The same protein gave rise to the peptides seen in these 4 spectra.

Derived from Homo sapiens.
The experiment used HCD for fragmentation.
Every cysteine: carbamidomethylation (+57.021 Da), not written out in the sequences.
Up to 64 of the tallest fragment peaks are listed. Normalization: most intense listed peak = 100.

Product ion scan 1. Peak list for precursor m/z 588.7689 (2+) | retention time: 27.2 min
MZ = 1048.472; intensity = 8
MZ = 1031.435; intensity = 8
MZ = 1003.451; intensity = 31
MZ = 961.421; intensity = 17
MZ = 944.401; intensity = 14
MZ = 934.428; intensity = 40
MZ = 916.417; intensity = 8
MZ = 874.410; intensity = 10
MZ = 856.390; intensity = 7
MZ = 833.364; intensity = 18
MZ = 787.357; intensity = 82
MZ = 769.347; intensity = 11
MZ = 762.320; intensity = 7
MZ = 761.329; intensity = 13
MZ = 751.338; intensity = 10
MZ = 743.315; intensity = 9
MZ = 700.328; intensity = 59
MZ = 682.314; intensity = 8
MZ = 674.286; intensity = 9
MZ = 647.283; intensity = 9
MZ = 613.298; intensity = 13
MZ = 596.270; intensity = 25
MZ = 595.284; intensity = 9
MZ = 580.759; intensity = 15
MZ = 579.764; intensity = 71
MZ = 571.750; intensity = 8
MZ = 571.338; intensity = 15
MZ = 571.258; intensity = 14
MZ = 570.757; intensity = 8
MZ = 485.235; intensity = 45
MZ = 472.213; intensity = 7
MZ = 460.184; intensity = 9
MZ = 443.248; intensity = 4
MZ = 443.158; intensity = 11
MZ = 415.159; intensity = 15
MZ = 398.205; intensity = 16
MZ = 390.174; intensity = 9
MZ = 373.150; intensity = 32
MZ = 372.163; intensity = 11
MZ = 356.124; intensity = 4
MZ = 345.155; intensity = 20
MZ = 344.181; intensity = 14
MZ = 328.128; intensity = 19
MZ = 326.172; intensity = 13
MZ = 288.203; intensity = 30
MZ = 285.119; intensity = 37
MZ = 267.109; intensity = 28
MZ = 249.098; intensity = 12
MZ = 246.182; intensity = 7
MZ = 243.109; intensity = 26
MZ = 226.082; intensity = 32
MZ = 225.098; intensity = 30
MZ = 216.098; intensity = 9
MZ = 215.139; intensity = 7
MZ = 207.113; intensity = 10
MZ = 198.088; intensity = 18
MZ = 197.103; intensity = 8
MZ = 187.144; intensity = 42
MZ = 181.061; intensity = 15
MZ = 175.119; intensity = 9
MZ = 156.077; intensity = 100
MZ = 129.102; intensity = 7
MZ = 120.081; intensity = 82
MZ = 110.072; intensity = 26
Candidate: QNFSSQSLEH, firm, 99%
Peak labels:
MZ = 1048.472; intensity = 8; annotation = y9
MZ = 1031.435; intensity = 8; annotation = y9-NH3
MZ = 1003.451; intensity = 31; annotation = b9-H2O
MZ = 961.421; intensity = 17; annotation = none
MZ = 944.401; intensity = 14; annotation = none
MZ = 934.428; intensity = 40; annotation = y8
MZ = 916.417; intensity = 8; annotation = y8-H2O
MZ = 874.410; intensity = 10; annotation = b8-H2O
MZ = 856.390; intensity = 7; annotation = none
MZ = 833.364; intensity = 18; annotation = none
MZ = 787.357; intensity = 82; annotation = y7
MZ = 769.347; intensity = 11; annotation = y7-H2O
MZ = 762.320; intensity = 7; annotation = none
MZ = 761.329; intensity = 13; annotation = b7-H2O
MZ = 751.338; intensity = 10; annotation = none
MZ = 743.315; intensity = 9; annotation = none
MZ = 700.328; intensity = 59; annotation = y6
MZ = 682.314; intensity = 8; annotation = y6-H2O
MZ = 674.286; intensity = 9; annotation = b6-H2O
MZ = 647.283; intensity = 9; annotation = none
MZ = 613.298; intensity = 13; annotation = y5
MZ = 596.270; intensity = 25; annotation = y5-NH3
MZ = 595.284; intensity = 9; annotation = y5-H2O
MZ = 580.759; intensity = 15; annotation = none
MZ = 579.764; intensity = 71; annotation = prec-H2O^2
MZ = 571.750; intensity = 8; annotation = none
MZ = 571.338; intensity = 15; annotation = none
MZ = 571.258; intensity = 14; annotation = none
MZ = 570.757; intensity = 8; annotation = none
MZ = 485.235; intensity = 45; annotation = y4
MZ = 472.213; intensity = 7; annotation = none
MZ = 460.184; intensity = 9; annotation = b4-NH3
MZ = 443.248; intensity = 4; annotation = none
MZ = 443.158; intensity = 11; annotation = none
MZ = 415.159; intensity = 15; annotation = none
MZ = 398.205; intensity = 16; annotation = y3
MZ = 390.174; intensity = 9; annotation = b3
MZ = 373.150; intensity = 32; annotation = b3-NH3
MZ = 372.163; intensity = 11; annotation = b3-H2O
MZ = 356.124; intensity = 4; annotation = none
MZ = 345.155; intensity = 20; annotation = none
MZ = 344.181; intensity = 14; annotation = none
MZ = 328.128; intensity = 19; annotation = none
MZ = 326.172; intensity = 13; annotation = none
MZ = 288.203; intensity = 30; annotation = none
MZ = 285.119; intensity = 37; annotation = y2
MZ = 267.109; intensity = 28; annotation = y2-H2O
MZ = 249.098; intensity = 12; annotation = none
MZ = 246.182; intensity = 7; annotation = none
MZ = 243.109; intensity = 26; annotation = b2
MZ = 226.082; intensity = 32; annotation = b2-NH3
MZ = 225.098; intensity = 30; annotation = b2-H2O
MZ = 216.098; intensity = 9; annotation = internal SQ
MZ = 215.139; intensity = 7; annotation = none
MZ = 207.113; intensity = 10; annotation = none
MZ = 198.088; intensity = 18; annotation = internal SQ-H2O
MZ = 197.103; intensity = 8; annotation = none
MZ = 187.144; intensity = 42; annotation = none
MZ = 181.061; intensity = 15; annotation = none
MZ = 175.119; intensity = 9; annotation = none
MZ = 156.077; intensity = 100; annotation = y1
MZ = 129.102; intensity = 7; annotation = none
MZ = 120.081; intensity = 82; annotation = imm F
MZ = 110.072; intensity = 26; annotation = imm H

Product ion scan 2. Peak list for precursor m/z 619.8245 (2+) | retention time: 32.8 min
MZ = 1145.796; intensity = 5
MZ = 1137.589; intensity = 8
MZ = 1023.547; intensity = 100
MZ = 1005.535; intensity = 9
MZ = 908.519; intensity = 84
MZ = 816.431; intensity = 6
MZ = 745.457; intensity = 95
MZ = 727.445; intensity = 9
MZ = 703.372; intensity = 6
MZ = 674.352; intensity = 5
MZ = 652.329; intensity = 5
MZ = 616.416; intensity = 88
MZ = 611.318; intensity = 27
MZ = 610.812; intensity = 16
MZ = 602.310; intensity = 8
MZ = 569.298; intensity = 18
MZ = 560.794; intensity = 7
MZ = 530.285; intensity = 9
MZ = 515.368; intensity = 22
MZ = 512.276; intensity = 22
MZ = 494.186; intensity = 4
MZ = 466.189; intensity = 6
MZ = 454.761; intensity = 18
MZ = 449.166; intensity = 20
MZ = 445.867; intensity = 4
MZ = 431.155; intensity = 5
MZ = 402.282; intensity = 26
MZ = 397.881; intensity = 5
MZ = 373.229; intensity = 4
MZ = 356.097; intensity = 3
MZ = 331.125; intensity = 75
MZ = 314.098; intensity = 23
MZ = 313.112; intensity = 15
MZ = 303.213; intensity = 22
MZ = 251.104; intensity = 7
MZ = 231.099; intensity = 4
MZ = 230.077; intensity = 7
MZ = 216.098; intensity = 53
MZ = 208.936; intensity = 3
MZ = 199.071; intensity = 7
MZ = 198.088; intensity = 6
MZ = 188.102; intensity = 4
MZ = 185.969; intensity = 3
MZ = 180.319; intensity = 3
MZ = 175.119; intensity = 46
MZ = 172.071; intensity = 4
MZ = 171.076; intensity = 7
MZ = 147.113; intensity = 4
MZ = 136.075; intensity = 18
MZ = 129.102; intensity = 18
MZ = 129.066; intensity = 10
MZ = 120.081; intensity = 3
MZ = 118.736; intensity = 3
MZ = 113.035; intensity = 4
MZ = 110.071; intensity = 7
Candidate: TNDYETLVKR, firm, 99%
Peak labels:
MZ = 1145.796; intensity = 5; annotation = none
MZ = 1137.589; intensity = 8; annotation = y9
MZ = 1023.547; intensity = 100; annotation = y8
MZ = 1005.535; intensity = 9; annotation = y8-H2O
MZ = 908.519; intensity = 84; annotation = y7
MZ = 816.431; intensity = 6; annotation = none
MZ = 745.457; intensity = 95; annotation = y6
MZ = 727.445; intensity = 9; annotation = y6-H2O
MZ = 703.372; intensity = 6; annotation = none
MZ = 674.352; intensity = 5; annotation = none
MZ = 652.329; intensity = 5; annotation = none
MZ = 616.416; intensity = 88; annotation = y5
MZ = 611.318; intensity = 27; annotation = none
MZ = 610.812; intensity = 16; annotation = prec-H2O^2
MZ = 602.310; intensity = 8; annotation = none
MZ = 569.298; intensity = 18; annotation = y9^2
MZ = 560.794; intensity = 7; annotation = none
MZ = 530.285; intensity = 9; annotation = none
MZ = 515.368; intensity = 22; annotation = y4
MZ = 512.276; intensity = 22; annotation = y8^2
MZ = 494.186; intensity = 4; annotation = b4
MZ = 466.189; intensity = 6; annotation = none
MZ = 454.761; intensity = 18; annotation = y7^2
MZ = 449.166; intensity = 20; annotation = none
MZ = 445.867; intensity = 4; annotation = none
MZ = 431.155; intensity = 5; annotation = none
MZ = 402.282; intensity = 26; annotation = y3
MZ = 397.881; intensity = 5; annotation = none
MZ = 373.229; intensity = 4; annotation = y6^2
MZ = 356.097; intensity = 3; annotation = none
MZ = 331.125; intensity = 75; annotation = b3
MZ = 314.098; intensity = 23; annotation = b3-NH3
MZ = 313.112; intensity = 15; annotation = b3-H2O
MZ = 303.213; intensity = 22; annotation = y2
MZ = 251.104; intensity = 7; annotation = none
MZ = 231.099; intensity = 4; annotation = internal ET
MZ = 230.077; intensity = 7; annotation = internal ND
MZ = 216.098; intensity = 53; annotation = b2
MZ = 208.936; intensity = 3; annotation = none
MZ = 199.071; intensity = 7; annotation = b2-NH3
MZ = 198.088; intensity = 6; annotation = b2-H2O
MZ = 188.102; intensity = 4; annotation = a2
MZ = 185.969; intensity = 3; annotation = none
MZ = 180.319; intensity = 3; annotation = none
MZ = 175.119; intensity = 46; annotation = y1
MZ = 172.071; intensity = 4; annotation = none
MZ = 171.076; intensity = 7; annotation = none
MZ = 147.113; intensity = 4; annotation = none
MZ = 136.075; intensity = 18; annotation = imm Y
MZ = 129.102; intensity = 18; annotation = none
MZ = 129.066; intensity = 10; annotation = none
MZ = 120.081; intensity = 3; annotation = none
MZ = 118.736; intensity = 3; annotation = none
MZ = 113.035; intensity = 4; annotation = none
MZ = 110.071; intensity = 7; annotation = none

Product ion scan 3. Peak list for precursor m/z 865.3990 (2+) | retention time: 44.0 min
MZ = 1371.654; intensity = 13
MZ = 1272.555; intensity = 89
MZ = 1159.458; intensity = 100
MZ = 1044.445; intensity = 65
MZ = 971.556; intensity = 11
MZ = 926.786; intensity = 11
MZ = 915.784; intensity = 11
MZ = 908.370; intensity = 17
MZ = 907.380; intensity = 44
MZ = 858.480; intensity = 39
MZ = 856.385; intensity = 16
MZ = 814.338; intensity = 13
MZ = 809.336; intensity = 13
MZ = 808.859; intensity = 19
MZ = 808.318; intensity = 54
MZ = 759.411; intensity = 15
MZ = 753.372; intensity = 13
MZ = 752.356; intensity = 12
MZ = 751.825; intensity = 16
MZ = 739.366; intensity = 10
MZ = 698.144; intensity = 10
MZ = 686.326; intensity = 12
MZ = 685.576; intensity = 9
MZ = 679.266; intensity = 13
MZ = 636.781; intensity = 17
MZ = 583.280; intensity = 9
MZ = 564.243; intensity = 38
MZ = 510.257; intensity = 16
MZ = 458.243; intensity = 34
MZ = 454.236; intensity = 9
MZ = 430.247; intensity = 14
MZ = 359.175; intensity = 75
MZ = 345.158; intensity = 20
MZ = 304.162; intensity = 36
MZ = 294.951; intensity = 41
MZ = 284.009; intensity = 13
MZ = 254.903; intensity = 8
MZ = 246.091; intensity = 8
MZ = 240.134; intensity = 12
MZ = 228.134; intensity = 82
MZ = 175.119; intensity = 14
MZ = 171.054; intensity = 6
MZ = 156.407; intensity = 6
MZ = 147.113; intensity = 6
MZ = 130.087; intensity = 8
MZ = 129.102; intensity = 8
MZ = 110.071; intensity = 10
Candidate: INMVLDHVEDMEER, firm, 99%
Peak labels:
MZ = 1371.654; intensity = 13; annotation = none
MZ = 1272.555; intensity = 89; annotation = y10
MZ = 1159.458; intensity = 100; annotation = y9
MZ = 1044.445; intensity = 65; annotation = y8
MZ = 971.556; intensity = 11; annotation = none
MZ = 926.786; intensity = 11; annotation = none
MZ = 915.784; intensity = 11; annotation = none
MZ = 908.370; intensity = 17; annotation = none
MZ = 907.380; intensity = 44; annotation = y7
MZ = 858.480; intensity = 39; annotation = none
MZ = 856.385; intensity = 16; annotation = prec-H2O^2
MZ = 814.338; intensity = 13; annotation = none
MZ = 809.336; intensity = 13; annotation = none
MZ = 808.859; intensity = 19; annotation = y13^2
MZ = 808.318; intensity = 54; annotation = y6
MZ = 759.411; intensity = 15; annotation = none
MZ = 753.372; intensity = 13; annotation = none
MZ = 752.356; intensity = 12; annotation = none
MZ = 751.825; intensity = 16; annotation = y12^2
MZ = 739.366; intensity = 10; annotation = none
MZ = 698.144; intensity = 10; annotation = none
MZ = 686.326; intensity = 12; annotation = y11^2
MZ = 685.576; intensity = 9; annotation = none
MZ = 679.266; intensity = 13; annotation = y5
MZ = 636.781; intensity = 17; annotation = y10^2
MZ = 583.280; intensity = 9; annotation = none
MZ = 564.243; intensity = 38; annotation = y4
MZ = 510.257; intensity = 16; annotation = none
MZ = 458.243; intensity = 34; annotation = b4
MZ = 454.236; intensity = 9; annotation = none
MZ = 430.247; intensity = 14; annotation = a4
MZ = 359.175; intensity = 75; annotation = b3
MZ = 345.158; intensity = 20; annotation = internal NMV
MZ = 304.162; intensity = 36; annotation = y2
MZ = 294.951; intensity = 41; annotation = none
MZ = 284.009; intensity = 13; annotation = none
MZ = 254.903; intensity = 8; annotation = none
MZ = 246.091; intensity = 8; annotation = internal NM
MZ = 240.134; intensity = 12; annotation = none
MZ = 228.134; intensity = 82; annotation = b2
MZ = 175.119; intensity = 14; annotation = y1
MZ = 171.054; intensity = 6; annotation = none
MZ = 156.407; intensity = 6; annotation = none
MZ = 147.113; intensity = 6; annotation = none
MZ = 130.087; intensity = 8; annotation = none
MZ = 129.102; intensity = 8; annotation = none
MZ = 110.071; intensity = 10; annotation = imm H

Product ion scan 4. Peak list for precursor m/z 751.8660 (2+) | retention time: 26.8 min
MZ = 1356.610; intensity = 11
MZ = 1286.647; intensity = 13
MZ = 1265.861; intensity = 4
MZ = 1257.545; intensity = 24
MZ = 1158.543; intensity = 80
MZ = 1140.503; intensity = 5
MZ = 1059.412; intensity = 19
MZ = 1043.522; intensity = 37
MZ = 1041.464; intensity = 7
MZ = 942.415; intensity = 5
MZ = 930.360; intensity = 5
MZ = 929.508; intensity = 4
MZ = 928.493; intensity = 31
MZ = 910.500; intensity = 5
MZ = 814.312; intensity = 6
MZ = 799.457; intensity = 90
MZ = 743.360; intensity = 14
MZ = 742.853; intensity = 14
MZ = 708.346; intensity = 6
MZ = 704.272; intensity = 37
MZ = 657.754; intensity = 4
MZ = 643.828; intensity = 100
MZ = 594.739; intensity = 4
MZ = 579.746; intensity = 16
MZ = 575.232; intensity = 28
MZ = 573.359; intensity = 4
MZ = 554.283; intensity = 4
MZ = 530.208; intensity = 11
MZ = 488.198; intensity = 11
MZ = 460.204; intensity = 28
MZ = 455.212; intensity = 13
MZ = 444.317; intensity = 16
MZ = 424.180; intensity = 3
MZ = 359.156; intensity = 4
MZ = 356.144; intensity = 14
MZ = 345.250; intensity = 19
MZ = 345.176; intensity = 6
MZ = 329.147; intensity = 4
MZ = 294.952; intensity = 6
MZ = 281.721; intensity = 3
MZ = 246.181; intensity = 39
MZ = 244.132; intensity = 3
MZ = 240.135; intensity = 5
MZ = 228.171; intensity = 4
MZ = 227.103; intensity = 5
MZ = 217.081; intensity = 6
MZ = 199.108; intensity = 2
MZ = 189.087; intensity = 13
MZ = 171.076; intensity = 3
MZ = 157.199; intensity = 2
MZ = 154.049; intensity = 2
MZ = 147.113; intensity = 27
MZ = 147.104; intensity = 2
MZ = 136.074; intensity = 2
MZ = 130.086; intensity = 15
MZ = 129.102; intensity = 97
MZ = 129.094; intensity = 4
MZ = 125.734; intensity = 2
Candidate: SEKDDEPEEVVVK, firm, 99%
Peak labels:
MZ = 1356.610; intensity = 11; annotation = b12
MZ = 1286.647; intensity = 13; annotation = y11
MZ = 1265.861; intensity = 4; annotation = none
MZ = 1257.545; intensity = 24; annotation = b11
MZ = 1158.543; intensity = 80; annotation = y10
MZ = 1140.503; intensity = 5; annotation = none
MZ = 1059.412; intensity = 19; annotation = b9
MZ = 1043.522; intensity = 37; annotation = y9
MZ = 1041.464; intensity = 7; annotation = none
MZ = 942.415; intensity = 5; annotation = none
MZ = 930.360; intensity = 5; annotation = b8
MZ = 929.508; intensity = 4; annotation = none
MZ = 928.493; intensity = 31; annotation = y8
MZ = 910.500; intensity = 5; annotation = none
MZ = 814.312; intensity = 6; annotation = none
MZ = 799.457; intensity = 90; annotation = y7
MZ = 743.360; intensity = 14; annotation = prec-H2O^2+i
MZ = 742.853; intensity = 14; annotation = prec-H2O^2
MZ = 708.346; intensity = 6; annotation = y12^2
MZ = 704.272; intensity = 37; annotation = b6
MZ = 657.754; intensity = 4; annotation = none
MZ = 643.828; intensity = 100; annotation = y11^2
MZ = 594.739; intensity = 4; annotation = none
MZ = 579.746; intensity = 16; annotation = b10^2
MZ = 575.232; intensity = 28; annotation = b5
MZ = 573.359; intensity = 4; annotation = y5
MZ = 554.283; intensity = 4; annotation = internal PEEVV
MZ = 530.208; intensity = 11; annotation = b9^2
MZ = 488.198; intensity = 11; annotation = internal EKDD
MZ = 460.204; intensity = 28; annotation = b4
MZ = 455.212; intensity = 13; annotation = internal PEEV
MZ = 444.317; intensity = 16; annotation = y4
MZ = 424.180; intensity = 3; annotation = none
MZ = 359.156; intensity = 4; annotation = internal KDD
MZ = 356.144; intensity = 14; annotation = internal EPE
MZ = 345.250; intensity = 19; annotation = y3
MZ = 345.176; intensity = 6; annotation = b3
MZ = 329.147; intensity = 4; annotation = none
MZ = 294.952; intensity = 6; annotation = none
MZ = 281.721; intensity = 3; annotation = none
MZ = 246.181; intensity = 39; annotation = y2
MZ = 244.132; intensity = 3; annotation = none
MZ = 240.135; intensity = 5; annotation = none
MZ = 228.171; intensity = 4; annotation = y2-H2O
MZ = 227.103; intensity = 5; annotation = internal EP
MZ = 217.081; intensity = 6; annotation = b2
MZ = 199.108; intensity = 2; annotation = internal EP-CO
MZ = 189.087; intensity = 13; annotation = a2
MZ = 171.076; intensity = 3; annotation = none
MZ = 157.199; intensity = 2; annotation = none
MZ = 154.049; intensity = 2; annotation = none
MZ = 147.113; intensity = 27; annotation = y1
MZ = 147.104; intensity = 2; annotation = none
MZ = 136.074; intensity = 2; annotation = none
MZ = 130.086; intensity = 15; annotation = y1-NH3
MZ = 129.102; intensity = 97; annotation = y1-H2O
MZ = 129.094; intensity = 4; annotation = none
MZ = 125.734; intensity = 2; annotation = none

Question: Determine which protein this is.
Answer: DNA excision repair protein ERCC-6-like (ERCC6L, Q2NKX8).

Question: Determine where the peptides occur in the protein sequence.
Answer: QNFSSQSLEH (965-974), SEKDDEPEEVVVK (1004-1016), INMVLDHVEDMEER (1100-1113), TNDYETLVKR (1197-1206).

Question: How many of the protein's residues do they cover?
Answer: covered=47; length=1250 residues; coverage=4%